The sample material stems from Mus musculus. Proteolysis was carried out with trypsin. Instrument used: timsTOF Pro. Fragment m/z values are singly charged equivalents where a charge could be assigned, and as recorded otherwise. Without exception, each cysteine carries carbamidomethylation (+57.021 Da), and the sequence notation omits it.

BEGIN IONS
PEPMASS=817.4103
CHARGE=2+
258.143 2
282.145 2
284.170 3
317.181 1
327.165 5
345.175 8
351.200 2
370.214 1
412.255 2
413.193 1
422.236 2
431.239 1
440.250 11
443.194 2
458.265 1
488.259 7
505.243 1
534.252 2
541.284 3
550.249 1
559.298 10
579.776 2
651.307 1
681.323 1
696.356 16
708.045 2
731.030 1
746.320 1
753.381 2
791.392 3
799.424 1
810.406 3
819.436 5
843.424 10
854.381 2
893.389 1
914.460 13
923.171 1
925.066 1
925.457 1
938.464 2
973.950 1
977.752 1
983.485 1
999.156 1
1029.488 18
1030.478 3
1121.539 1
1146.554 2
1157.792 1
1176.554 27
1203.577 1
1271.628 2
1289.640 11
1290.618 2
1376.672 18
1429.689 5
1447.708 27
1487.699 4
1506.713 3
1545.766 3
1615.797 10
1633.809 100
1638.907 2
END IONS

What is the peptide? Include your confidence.
SVASLFDAFHAGFHK
Estimated confidence: almost certain
Other candidates: none found

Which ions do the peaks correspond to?
b3 (258.143) | y2 (284.170) | a4 (317.181) | b4-H2O (327.165) | b4 (345.175) | internal-FHAG (413.193) | y3 (431.239) | b5-H2O (440.250) | b5 (458.265) | y4 (488.259) | y5 (559.298) | y10-H2O++ (579.776) | y6 (696.356) | b8 (791.392) | y7 (843.424) | y8 (914.460) | b9 (938.464) | y9 (1029.488) | b11 (1146.554) | y10 (1176.554) | b12 (1203.577) | y11-H2O (1271.628) | y11 (1289.640) | y12 (1376.672) | y13-H2O (1429.689) | y13 (1447.708) | b14 (1487.699) | prec (1633.809)

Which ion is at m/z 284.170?
At m/z 284.170 the ion is y2, which denotes the last 2 residues (HK), charge 1+.

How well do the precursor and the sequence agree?
Computed m/z 817.4097, giving +0.7 ppm error.

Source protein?
Probable E3 ubiquitin-protein ligase HERC4 (Herc4, Q6PAV2), residues 908 to 922.

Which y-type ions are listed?
y2, y3, y4, y5, y6, y7, y8, y9, y10, y11, y12 and y13.